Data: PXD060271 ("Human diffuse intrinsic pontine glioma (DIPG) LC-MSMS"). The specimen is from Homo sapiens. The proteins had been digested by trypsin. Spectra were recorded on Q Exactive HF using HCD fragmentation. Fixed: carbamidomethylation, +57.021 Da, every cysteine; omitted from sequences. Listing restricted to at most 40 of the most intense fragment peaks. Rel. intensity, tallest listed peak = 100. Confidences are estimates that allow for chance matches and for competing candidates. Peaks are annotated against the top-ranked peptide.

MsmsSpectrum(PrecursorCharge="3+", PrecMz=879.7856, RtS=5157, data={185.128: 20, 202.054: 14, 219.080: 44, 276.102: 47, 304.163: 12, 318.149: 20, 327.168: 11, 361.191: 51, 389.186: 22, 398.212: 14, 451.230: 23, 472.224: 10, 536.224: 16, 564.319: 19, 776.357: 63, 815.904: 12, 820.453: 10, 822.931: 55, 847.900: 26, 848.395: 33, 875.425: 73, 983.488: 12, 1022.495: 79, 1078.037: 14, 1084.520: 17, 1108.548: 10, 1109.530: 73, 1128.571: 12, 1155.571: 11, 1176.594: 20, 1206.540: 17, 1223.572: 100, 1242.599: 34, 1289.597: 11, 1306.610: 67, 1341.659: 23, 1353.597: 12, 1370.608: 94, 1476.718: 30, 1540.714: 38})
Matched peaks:
mz,ion
185.128,b2+
820.453,y8+
983.488,y9+
1022.495,b20-NH3++
1084.520,y10+
1155.571,y11+
1176.594,y22++
1223.572,b24-NH3++
1242.599,y12+
1341.659,y13+
Likeliest peptide: LATPTYGDLNHLVSATM(+31.99)SGVTTSLR (weak)
Observed mass: 2636.335 Da